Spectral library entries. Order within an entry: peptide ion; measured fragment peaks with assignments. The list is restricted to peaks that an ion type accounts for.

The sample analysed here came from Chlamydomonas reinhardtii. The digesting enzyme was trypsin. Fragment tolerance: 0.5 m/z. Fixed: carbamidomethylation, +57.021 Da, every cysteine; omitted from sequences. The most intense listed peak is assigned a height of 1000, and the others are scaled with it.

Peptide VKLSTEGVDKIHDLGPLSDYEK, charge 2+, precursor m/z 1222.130
439.22, int 191 <y(3)>
814.49, int 191 <b(8)>
851.42, int 181 <y(7)>
908.51, int 598 <y(8)>
909.58, int 202 <y(8) iso1>
929.59, int 670 <b(9)>
930.55, int 191 <b(9) iso1>
1021.58, int 973 <y(9)>
1022.59, int 591 <y(9) iso1>
1057.69, int 389 <b(10)>
1136.63, int 465 <y(10)>
1137.65, int 252 <y(10) iso1>
1152.73, int 388 <b(11)-H2O>
1170.88, int 273 <b(11)>
1255.66, int 145 <y(11)-H2O>
1273.75, int 770 <y(11)>
1274.74, int 395 <y(11) iso1>
1307.82, int 371 <b(12)>
1308.76, int 297 <b(12) iso1>
1368.77, int 170 <y(12)-H2O>
1386.79, int 260 <y(12)>
1387.75, int 279 <y(12) iso1>
1404.84, int 191 <b(13)-H2O>
1405.88, int 208 <b(13)-NH3>
1422.79, int 887 <b(13)>
1423.82, int 667 <b(13) iso1>
1514.88, int 424 <y(13)>
1515.88, int 478 <y(13) iso1>
1535.90, int 596 <b(14)>
1536.93, int 354 <b(14) iso1>
1592.91, int 1000 <b(15)>
1594.03, int 264 <b(15) iso1>
1629.86, int 182 <y(14)>
1631.00, int 206 <y(14) iso1>
1785.94, int 277 <y(16)>
1787.06, int 312 <y(16) iso1>
Conf.: 99%

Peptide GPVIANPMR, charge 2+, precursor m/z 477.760
155.06, int 112 <b(2)>
226.17, int 94 <a(3)>
254.14, int 289 <b(3)>
367.21, int 308 <b(4)>
368.25, int 76 <b(4) iso1>
401.03, int 104 <y(7)(2+)>
403.33, int 292 <y(3)>
404.33, int 71 <y(3) iso1>
438.30, int 380 <b(5)>
439.30, int 91 <b(5) iso1>
468.51, int 373 <precursor-H2O(2+)>
517.30, int 572 <y(4)>
518.29, int 124 <y(4) iso1>
535.34, int 132 <b(6)-NH3>
536.38, int 45 <b(6)-NH3 iso1>
552.31, int 85 <b(6)>
588.30, int 1000 <y(5)>
589.28, int 320 <y(5) iso1>
631.40, int 61 <b(7)-H2O>
701.46, int 695 <y(6)>
702.40, int 279 <y(6) iso1>
800.51, int 116 <y(7)>
801.51, int 45 <y(7) iso1>
Conf.: 99%

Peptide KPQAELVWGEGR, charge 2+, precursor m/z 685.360
226.21, int 53 <b(2)>
232.28, int 49 <y(2)>
336.21, int 37 <b(3)-H2O>
337.11, int 80 <b(3)-NH3>
418.25, int 81 <y(4)>
425.33, int 32 <b(4)>
554.28, int 32 <b(5)>
604.25, int 189 <y(5)>
621.47, int 544 <y(11)(2+)>
676.65, int 1000 <precursor-H2O(2+)>
703.37, int 99 <y(6)>
704.41, int 51 <y(6) iso1>
766.55, int 76 <b(7)>
816.54, int 150 <y(7)>
817.54, int 52 <y(7) iso1>
945.56, int 75 <y(8)>
946.55, int 46 <y(8) iso1>
952.51, int 61 <b(8)>
1016.61, int 241 <y(9)>
1017.63, int 123 <y(9) iso1>
1127.60, int 35 <y(10)-NH3>
1138.66, int 96 <b(10)>
1139.61, int 41 <b(10) iso1>
1144.64, int 136 <y(10)>
1145.67, int 65 <y(10) iso1>
1241.77, int 160 <y(11)>
1242.79, int 94 <y(11) iso1>
Conf.: 99%

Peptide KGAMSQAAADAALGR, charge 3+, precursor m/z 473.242
175.12, int 23 <y(1)>
232.16, int 448 <y(2)>
301.87, int 108 <y(6)(2+)>
337.49, int 262 <y(7)(2+)>
345.26, int 618 <y(3)>
373.12, int 473 <b(8)(2+) or y(8)(2+)>
388.32, int 73 <b(4)>
416.31, int 733 <y(4)>
417.30, int 164 <y(4) iso1>
457.46, int 118 <b(10)-H2O(2+)>
466.23, int 77 <b(10)(2+)>
487.39, int 322 <y(5)>
488.31, int 97 <y(5) iso1>
492.96, int 100 <b(11)-H2O(2+)>
501.93, int 1000 <b(11)(2+)>
528.50, int 203 <b(12)-H2O(2+)>
537.49, int 837 <b(12)(2+)>
594.04, int 798 <b(13)(2+)>
602.39, int 476 <y(6)>
622.45, int 74 <b(14)(2+)>
655.41, int 59 <y(7)-H2O>
656.28, int 18 <y(7)-H2O iso1>
673.41, int 321 <y(7)>
744.47, int 61 <y(8)>
745.39, int 241 <b(8)>
746.37, int 80 <b(8) iso1>
816.45, int 77 <b(9)>
817.40, int 34 <b(9) iso1>
931.47, int 37 <b(10)>
1073.67, int 20 <b(12)>
Conf.: 99%

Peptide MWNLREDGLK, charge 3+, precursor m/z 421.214
290.14, int 53 <a(2)>
317.19, int 30 <y(3)>
318.17, int 47 <b(2)>
472.72, int 230 <y(8)(2+)>
566.01, int 1000 <y(9)(2+)>
Conf.: 99%

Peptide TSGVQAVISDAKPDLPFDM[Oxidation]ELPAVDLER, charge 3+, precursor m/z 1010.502
643.42, int 111 <b(7)>
774.58, int 707 <y(13)(2+)>
799.51, int 782 <y(7)>
800.53, int 290 <y(7) iso1>
831.14, int 116 <y(14)(2+)>
912.60, int 127 <y(8)>
937.18, int 487 <y(16)(2+)>
958.35, int 120 <b(10)>
1036.80, int 371 <y(18)(2+)>
1094.30, int 410 <y(19)(2+)>
1116.31, int 249 <b(21)(2+)>
1137.80, int 895 <y(20)(2+)>
1157.73, int 166 <b(12)>
1158.64, int 111 <b(12) iso1>
1188.65, int 209 <y(10)>
1194.43, int 1000 <y(21)(2+)>
1243.91, int 493 <y(22)(2+)>
1279.46, int 467 <y(23)(2+)>
1307.51, int 394 <b(25)(2+)>
1343.45, int 267 <y(24)(2+)>
1482.89, int 326 <b(15)>
1483.88, int 142 <b(15) iso1>
Conf.: 99%